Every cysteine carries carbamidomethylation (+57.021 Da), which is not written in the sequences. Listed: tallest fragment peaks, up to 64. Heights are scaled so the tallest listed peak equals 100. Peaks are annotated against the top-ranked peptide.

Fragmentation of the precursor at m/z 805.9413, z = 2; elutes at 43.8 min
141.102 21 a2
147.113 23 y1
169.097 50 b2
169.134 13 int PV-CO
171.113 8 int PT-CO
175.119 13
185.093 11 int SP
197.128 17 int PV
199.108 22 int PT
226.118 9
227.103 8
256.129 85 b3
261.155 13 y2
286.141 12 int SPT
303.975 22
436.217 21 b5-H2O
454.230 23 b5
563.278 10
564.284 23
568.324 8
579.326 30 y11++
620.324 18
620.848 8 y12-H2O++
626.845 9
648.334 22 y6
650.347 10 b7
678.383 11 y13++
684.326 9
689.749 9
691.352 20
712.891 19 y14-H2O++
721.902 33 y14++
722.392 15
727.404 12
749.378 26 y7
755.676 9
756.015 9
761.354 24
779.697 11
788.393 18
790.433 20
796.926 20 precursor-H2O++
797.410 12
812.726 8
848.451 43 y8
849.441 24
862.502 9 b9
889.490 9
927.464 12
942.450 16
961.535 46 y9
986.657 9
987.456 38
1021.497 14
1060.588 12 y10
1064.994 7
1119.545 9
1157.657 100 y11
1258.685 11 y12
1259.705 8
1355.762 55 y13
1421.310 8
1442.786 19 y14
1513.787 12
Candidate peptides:
  PASPTPVIVTSQTANK (prob. 0.99)
PTMs: none | Formula: C70H119N19O24 | Calculated mass: 1609.8675 Da | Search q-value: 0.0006 | Taxon: Bos taurus | Observed mass: 1609.868 Da | Order not shown by the fragments: P1-A2, S11-A14

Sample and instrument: The sample was sourced from Bos taurus. Experimental condition: material: testes parenchyma. Protein digestion was performed with trypsin. Instrument: Q Exactive; fragmentation: HCD.